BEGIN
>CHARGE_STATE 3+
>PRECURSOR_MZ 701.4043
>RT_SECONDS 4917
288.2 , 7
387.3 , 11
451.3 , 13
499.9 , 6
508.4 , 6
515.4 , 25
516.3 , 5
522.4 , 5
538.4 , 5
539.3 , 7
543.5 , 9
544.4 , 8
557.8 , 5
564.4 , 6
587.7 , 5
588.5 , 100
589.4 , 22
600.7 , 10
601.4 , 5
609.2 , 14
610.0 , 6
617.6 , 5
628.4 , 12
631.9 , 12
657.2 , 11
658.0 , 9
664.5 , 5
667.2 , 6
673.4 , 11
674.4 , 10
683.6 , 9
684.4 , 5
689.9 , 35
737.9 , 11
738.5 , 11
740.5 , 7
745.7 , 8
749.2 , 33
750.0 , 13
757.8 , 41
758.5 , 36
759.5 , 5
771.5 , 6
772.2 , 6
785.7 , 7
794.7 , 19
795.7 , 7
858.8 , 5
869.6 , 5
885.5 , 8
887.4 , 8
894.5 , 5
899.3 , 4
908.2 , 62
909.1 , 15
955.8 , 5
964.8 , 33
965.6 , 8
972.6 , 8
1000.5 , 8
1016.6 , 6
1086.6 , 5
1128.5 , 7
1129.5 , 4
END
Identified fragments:
288.2 → y2 +LR
387.3 → y3 +V
515.4 → y4 +Q
628.4 → y5 +I
885.5 → y7 +QE
972.6 → y8 +S
1086.6 → y9 +N
617.6 → y10²⁺ +F
757.8 → y13²⁺ +PPS
588.5 → b3 +(tmtpro)-GLL
869.6 → b6 +PPS
1016.6 → b7 +F
673.4 → b10²⁺ +NSQ
737.9 → b11²⁺ +E
794.7 → b12²⁺ +I
908.2 → b14²⁺ +QV
964.8 → b15²⁺ +L
740.5 → y6-NH3
600.7 → b9-H2O²⁺
516.3 → y4 isotope
589.4 → b3 isotope
Putative peptide: (tmtpro)-GLLPPSFNSQEIQVLR
Confidence: 0.99
Elemental formula: C89[13C]7H157N23[15N]2O27; Bond coverage: 11 of 15; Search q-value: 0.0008; Species: Homo sapiens; Observed mass: 2101.191 Da; Order not fixed by the main ion series: G1-L3, P4-S6

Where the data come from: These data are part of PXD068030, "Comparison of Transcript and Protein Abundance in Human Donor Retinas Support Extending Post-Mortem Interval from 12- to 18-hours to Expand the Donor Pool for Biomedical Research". Sample species: Homo sapiens. The sample: material: retina (macular punch inferior to fovea); mixed in multiplex: post-mortem interval 12 h and 18 h, 7 donors; fraction: high pH fraction 30% acetonitrile. Digested with trypsin. Run on Orbitrap Eclipse, fragmented with CID. The fragment scans are low resolution (about ±0.5 m/z).